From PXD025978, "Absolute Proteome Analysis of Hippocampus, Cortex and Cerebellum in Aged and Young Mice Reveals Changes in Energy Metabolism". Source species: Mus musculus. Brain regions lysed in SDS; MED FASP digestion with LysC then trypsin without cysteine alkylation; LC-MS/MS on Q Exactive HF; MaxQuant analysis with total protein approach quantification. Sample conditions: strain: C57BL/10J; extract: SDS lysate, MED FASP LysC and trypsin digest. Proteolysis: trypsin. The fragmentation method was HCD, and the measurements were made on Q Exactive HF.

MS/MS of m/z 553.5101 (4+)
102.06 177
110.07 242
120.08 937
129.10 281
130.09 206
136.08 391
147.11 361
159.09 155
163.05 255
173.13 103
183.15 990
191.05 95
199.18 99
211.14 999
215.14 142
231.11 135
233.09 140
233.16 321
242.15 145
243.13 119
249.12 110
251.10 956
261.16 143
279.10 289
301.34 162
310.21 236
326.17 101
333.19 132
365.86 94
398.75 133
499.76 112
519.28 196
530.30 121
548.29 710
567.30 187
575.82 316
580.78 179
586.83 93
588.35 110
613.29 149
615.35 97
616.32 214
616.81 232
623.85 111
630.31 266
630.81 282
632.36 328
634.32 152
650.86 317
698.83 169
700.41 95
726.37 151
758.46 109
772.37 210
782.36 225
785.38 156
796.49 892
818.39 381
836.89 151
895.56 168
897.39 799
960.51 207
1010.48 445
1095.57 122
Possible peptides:
1) DYFLEFEGDPHCLRDVQK (almost certain)
Chemical formula: C99H143N25O31S | Monoisotopic mass: 2210.0103 Da | Precursor mass error: +0.5 ppm | Bond coverage: 9 of 17 | Taxon: Mus musculus | Order taken from the database: D1-Y2, F3-L4, G8-D9, H11-C12, L13-Q17
Matched peaks: 251.10: a2, 120.08: imm. F, 548.29: y9++, 136.08: imm. Y, 147.11: y1, 279.10: b2, 129.10: y1-H2O, 110.07: imm. H, 772.37: y13++, 130.09: y1-NH3, 102.06: imm. E, 698.83: y12++, 634.32: y11++, 836.89: y14++, 1095.57: y9, 499.76: y8++, 758.46: y6, 365.86: y9+++